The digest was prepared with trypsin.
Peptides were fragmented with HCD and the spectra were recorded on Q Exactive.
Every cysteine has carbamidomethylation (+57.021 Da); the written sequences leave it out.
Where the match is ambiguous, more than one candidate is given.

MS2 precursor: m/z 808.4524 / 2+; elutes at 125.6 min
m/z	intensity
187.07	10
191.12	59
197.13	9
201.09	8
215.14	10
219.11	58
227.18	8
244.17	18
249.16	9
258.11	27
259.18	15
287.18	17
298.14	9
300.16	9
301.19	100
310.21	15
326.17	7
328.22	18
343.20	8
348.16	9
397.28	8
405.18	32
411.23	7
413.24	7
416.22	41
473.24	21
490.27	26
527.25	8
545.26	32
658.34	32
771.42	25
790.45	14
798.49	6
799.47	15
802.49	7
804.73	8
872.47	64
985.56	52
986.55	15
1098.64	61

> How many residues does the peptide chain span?
The peptide has 15 residues.

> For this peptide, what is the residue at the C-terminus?
Lysine, written K.

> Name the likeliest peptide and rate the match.
FAEGILLTLIEDGPK
Match probability: 99%
Next best: none

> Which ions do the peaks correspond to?
mz,ion
244.17,y(2)
301.19,y(3)
416.22,y(4)
545.26,y(5)
658.34,y(6)
771.42,y(7)
872.47,y(8)
985.56,y(9)
1098.64,y(10)
219.11,b(2)
348.16,b(3)
405.18,b(4)
527.25,y(5)-18
191.12,a(2)
187.07,internal EG
197.13,internal LT-18
201.09,internal AE
215.14,internal LT
227.18,internal IL
258.11,internal AEG
300.16,internal EGI
310.21,internal LLT-18
328.22,internal LLT
397.28,internal GILL
413.24,internal EGIL

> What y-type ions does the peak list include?
y2, y3, y4, y5, y6, y7, y8, y9 and y10.